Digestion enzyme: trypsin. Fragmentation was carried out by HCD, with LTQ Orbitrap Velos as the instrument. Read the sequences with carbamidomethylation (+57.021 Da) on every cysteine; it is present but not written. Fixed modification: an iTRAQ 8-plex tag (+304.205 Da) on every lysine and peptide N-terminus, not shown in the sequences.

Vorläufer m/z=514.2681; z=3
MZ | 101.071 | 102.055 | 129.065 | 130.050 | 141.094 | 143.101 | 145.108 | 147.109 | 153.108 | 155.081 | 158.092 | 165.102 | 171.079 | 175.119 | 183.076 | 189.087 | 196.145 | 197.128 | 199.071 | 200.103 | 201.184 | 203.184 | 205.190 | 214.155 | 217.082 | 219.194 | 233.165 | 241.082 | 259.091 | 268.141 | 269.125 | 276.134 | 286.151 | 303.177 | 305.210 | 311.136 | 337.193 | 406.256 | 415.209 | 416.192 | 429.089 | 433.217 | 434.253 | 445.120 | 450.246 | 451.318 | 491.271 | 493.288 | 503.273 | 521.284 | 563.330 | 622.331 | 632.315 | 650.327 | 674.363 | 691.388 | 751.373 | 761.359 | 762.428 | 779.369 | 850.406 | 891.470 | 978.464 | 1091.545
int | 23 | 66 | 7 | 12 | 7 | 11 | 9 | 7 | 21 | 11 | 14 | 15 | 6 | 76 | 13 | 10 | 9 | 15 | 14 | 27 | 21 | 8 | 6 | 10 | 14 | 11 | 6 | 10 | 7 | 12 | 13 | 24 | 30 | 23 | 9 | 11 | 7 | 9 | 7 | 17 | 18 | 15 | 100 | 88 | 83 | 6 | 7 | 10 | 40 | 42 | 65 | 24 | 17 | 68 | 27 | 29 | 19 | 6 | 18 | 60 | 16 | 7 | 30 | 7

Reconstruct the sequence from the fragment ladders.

The precursor at m/z 514.2681 with charge 3+ has a neutral mass of 1539.782 Da.

y ions: C-terminus first, starting mass water plus a proton (19.018):
y1 175.119: +156.101 = R
y2 303.177: +128.058 = Q
y3 450.246: +147.069 = F
y4 563.330: +113.084 = L/I
y5 691.388: +128.058 = Q
y6 762.428: +71.040 = A
y7 891.470: +129.042 = E
Final y -> MH+: 649.32 = residues not identified by this step

b-ion series, N-terminus onward, starting at 1.007 (a proton):
b1 434.253: +433.246 = E with the terminal +304.21
b2 521.284: +87.031 = S
b3 650.327: +129.043 = E
b4 779.369: +129.042 = E
b5 850.406: +71.037 = A
b6 978.464: +128.058 = Q
b7 1091.545: +113.081 = L/I
The last b ion falls 431.23 short of MH+ minus water, which corresponds to residues not identified by this step

The peptide comes out as ESEEAQIFQR, calculated mass 1539.784 Da. Note that the steps do not separate L from I.

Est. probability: 0.99
Matched peaks:
Imm-Q 101.071
Imm-E 102.055
y1-NH3 158.092
y1 175.119
internal SE-CO 189.087
internal SE-H2O 199.071
internal AQ 200.103
internal SE 217.082
internal EE-H2O 241.082
internal EE 259.091
internal FQ 276.134
y2-NH3 286.151
y2 303.177
whole tag 305.210
a1 406.256
y3-NH3 433.217
b1 434.253
y3 450.246
a2 493.288
b2-H2O 503.273
b2 521.284
y4 563.330
a3 622.331
b3-H2O 632.315
b3 650.327
y5-NH3 674.363
y5 691.388
a4 751.373
b4-H2O 761.359
y6 762.428
b4 779.369
b5 850.406
y7 891.470
b6 978.464
b7 1091.545